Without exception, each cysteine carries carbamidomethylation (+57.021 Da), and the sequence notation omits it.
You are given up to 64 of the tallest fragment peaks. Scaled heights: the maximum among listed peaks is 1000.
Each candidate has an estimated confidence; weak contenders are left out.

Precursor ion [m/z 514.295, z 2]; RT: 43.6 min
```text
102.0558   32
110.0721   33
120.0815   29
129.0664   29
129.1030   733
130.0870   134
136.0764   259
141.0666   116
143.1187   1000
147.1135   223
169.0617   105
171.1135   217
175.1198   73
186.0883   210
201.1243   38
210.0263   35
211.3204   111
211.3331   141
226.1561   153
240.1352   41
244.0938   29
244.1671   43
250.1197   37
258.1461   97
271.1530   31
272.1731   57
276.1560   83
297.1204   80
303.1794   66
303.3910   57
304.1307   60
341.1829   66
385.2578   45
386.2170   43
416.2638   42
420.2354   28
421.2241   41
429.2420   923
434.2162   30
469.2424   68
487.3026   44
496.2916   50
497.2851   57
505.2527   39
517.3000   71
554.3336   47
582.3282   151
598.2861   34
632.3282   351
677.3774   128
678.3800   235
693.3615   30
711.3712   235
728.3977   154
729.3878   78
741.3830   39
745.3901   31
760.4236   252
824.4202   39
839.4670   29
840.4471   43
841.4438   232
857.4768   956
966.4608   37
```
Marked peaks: {"y1 +K": 147.1135, "y2 +E": 276.1560, "y4 +QI": 517.3000, "y5 +D": 632.3282, "y6 +K": 760.4236, "y7 +P": 857.4768, "y7++": 429.2420, "b2 +AV": 171.1135, "y1-H2O": 129.1030, "y1-NH3": 130.0870, "y2-H2O": 258.1461, "y7-H2O": 839.4670, "y7-NH3": 840.4471, "y7-H2O++": 420.2354, "a2": 143.1187, "internal-PK": 226.1561, "internal-DQ": 244.0938, "internal-PKD": 341.1829, "internal-PKDQ": 469.2424, "internal-PKDQI": 582.3282, "internal-PKDQIE": 711.3712, "Imm-E": 102.0558}
Sequences that fit:
1. AVPKDQIEK	secure
Mods: none | Formula: C45H78N12O15 | Measured neutral mass: 1026.575 Da | Peptide ends: one end was not made by the enzyme

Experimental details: Sample source (organism): Drosophila melanogaster. Cleaved with trypsin. Dissociation method: HCD.